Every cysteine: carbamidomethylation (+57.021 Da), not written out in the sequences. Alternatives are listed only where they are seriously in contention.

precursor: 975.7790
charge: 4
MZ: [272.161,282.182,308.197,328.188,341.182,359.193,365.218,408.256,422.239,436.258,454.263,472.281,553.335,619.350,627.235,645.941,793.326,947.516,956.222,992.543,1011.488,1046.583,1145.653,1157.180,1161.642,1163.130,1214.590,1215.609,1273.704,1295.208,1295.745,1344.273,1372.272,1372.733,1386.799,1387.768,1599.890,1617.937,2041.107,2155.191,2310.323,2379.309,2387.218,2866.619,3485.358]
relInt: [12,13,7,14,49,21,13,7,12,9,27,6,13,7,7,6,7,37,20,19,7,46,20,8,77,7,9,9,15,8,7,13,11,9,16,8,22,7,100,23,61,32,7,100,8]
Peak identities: y5+ at 619.350, y8+ +NTI at 947.516, y9+ +V at 1046.583, y10+ +V at 1145.653, y11+ +Q at 1273.704, y12+ +L at 1386.799, y14+ +NV at 1599.890, y18++ at 992.543, y19+ +G at 2041.107, y22++ +PAL at 1161.642, y23+ +G at 2379.309, y25++ +PL at 1295.208, y27++ +GP at 1372.272, b4+ at 359.193, b5+ +L at 472.281, b14+ at 1214.590, b4-H2O+ at 341.182, b5-H2O+ at 454.263, b6-H2O+ at 553.335, internal ISA at 272.161, internal PAL at 282.182, internal PPL at 308.197, internal GPPL at 365.218, internal PLGPA at 436.258
Best match: SISALVSGGEANAGPPLGPALGPMGVNVLQVVNTINEKTK - probable
Modifications: none
Precursor mass error: +1.1 ppm
Matched intensity: 63%
Bonds covered: 16 of 39
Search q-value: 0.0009
Source protein: Large ribosomal subunit protein uL11 (rpl11p, A0A060HVY1)
Location: 6-45
Taxon: Nitrososphaera viennensis
Neutral mass: 3899.087 Da
Residues whose order the peaks leave open: S1-A4, V6-A13, P16-L17, P19-L21, P23-V26, N27-V28, N33-I35, N36-K40

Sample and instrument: The sample derives from Nitrososphaera viennensis EN76. Sample details: strain: EN76; material: cells; treatment: copper limitation (TETA chelator); time: 13 days; extract: TRIzol protein extract. Proteolytic enzyme: trypsin. Analysis was carried out on Q Exactive Plus. Fragment peaks have been charge-reduced to 1+ wherever their charge could be determined.